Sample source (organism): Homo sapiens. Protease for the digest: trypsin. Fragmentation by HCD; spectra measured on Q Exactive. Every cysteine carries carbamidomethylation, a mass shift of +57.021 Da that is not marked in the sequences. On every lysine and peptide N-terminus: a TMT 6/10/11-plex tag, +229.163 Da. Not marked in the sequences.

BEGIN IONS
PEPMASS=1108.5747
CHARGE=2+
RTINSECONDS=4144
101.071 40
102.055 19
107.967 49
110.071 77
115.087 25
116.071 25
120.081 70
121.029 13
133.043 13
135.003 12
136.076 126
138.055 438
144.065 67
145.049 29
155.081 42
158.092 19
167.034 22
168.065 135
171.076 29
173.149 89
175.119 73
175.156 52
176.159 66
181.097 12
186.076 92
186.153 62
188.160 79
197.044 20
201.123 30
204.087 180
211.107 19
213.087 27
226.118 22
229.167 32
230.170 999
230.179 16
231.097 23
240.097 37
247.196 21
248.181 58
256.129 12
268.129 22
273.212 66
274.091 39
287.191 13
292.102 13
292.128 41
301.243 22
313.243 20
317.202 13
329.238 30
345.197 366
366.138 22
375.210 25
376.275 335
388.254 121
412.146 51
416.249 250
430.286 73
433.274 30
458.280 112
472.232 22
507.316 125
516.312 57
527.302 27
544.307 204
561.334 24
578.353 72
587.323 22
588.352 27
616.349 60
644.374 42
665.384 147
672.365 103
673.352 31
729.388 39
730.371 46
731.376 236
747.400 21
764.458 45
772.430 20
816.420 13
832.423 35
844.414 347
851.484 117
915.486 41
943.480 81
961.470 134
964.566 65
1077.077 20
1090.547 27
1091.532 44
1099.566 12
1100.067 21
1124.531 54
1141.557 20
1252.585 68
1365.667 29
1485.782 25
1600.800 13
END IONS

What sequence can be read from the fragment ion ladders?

The precursor's neutral mass is 2215.135 Da, given m/z 1108.5747 and charge 2+.

y ions read from the C-terminal end; the starting point is water plus a proton (19.018):
y1 376.275: +357.257 = K(+229.16)
y2 507.316: +131.041 = M
y3 578.353: +71.037 = A
y4 665.384: +87.031 = S
y5 764.458: +99.074 = V
y6 851.484: +87.026 = S
y7 964.566: +113.082 = L/I
y 1485.782: +521.216 = an unread stretch
y 1600.800: +115.018 = D
How far from the last y ion to MH+? 615.34 = an unread stretch

b series from the N-terminal end, starting value H+ (1.007):
b1 345.197: +344.190 = D with the terminal +229.16
b2 458.280: +113.083 = L/I
b4 616.349: +158.069 = tentatively A + S, or G + T, order unknown
b5 731.376: +115.027 = D
b6 832.423: +101.047 = T
b7 961.470: +129.047 = E
b8 1124.531: +163.061 = Y
b9 1252.585: +128.054 = Q
b10 1365.667: +113.082 = L/I

Together the steps give DL[gap 158.069]DTEYQLSVSAMK, with each open stretch written as its mass. L = Leu or Ile.

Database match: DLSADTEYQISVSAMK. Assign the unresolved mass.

- SA: calculated 158.069, observed 158.069
Its calculated mass is 2215.145 Da, and the precursor gives 2215.135.

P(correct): 0.99
Annotated peaks: {"cleaved tag": 230.170, "b1": 345.197, "y1": 376.275, "b5": 731.376, "y4": 665.384, "b7": 961.470, "immonium Y": 136.076, "y2": 507.316, "y6": 851.484, "b2": 458.280, "a2": 430.286, "y3": 578.353, "b9": 1252.585, "y7": 964.566, "b4": 616.349, "b8": 1124.531, "y5": 764.458, "immonium Q": 101.071, "b6": 832.423, "b10": 1365.667, "b3-18": 527.302, "a4": 588.352, "y11": 1485.782, "prec-17(2+)": 1100.067, "immonium E": 102.055, "a1": 317.202, "y12": 1600.800, "prec-18(2+)": 1099.566}